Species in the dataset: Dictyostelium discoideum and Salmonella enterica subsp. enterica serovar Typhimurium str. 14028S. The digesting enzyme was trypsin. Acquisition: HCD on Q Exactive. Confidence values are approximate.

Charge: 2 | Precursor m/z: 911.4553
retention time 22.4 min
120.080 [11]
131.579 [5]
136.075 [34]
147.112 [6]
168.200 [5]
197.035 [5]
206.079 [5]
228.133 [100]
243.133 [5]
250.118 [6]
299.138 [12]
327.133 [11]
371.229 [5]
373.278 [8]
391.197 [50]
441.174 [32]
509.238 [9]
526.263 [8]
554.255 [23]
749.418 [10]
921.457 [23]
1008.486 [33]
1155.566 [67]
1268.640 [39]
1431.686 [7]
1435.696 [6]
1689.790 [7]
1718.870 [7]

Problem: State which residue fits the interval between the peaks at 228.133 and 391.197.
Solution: The residue matching the gap of 163.064 is tyrosine (Y), residue mass 163.063.

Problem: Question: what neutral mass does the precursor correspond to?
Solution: By the relation M = (m/z − 1.00728) × 2, M is 1820.896 Da.

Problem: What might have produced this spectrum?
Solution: {"INYYIFSGDFNDLIK": "99%"}

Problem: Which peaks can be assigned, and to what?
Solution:
147.112,y1
373.278,y3
749.418,y6
921.457,y8
1008.486,y9
1155.566,y10
1268.640,y11
1431.686,y12
228.133,b2
391.197,b3
554.255,b4
526.263,a4
299.138,int YY-28
327.133,int YY
441.174,int NYY
120.080,imm(F)
136.075,imm(Y)

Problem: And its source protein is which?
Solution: Poly [ADP-ribose] polymerase (DDB_G0286613, Q54LJ4, Dictyostelium discoideum), residues 48 to 62.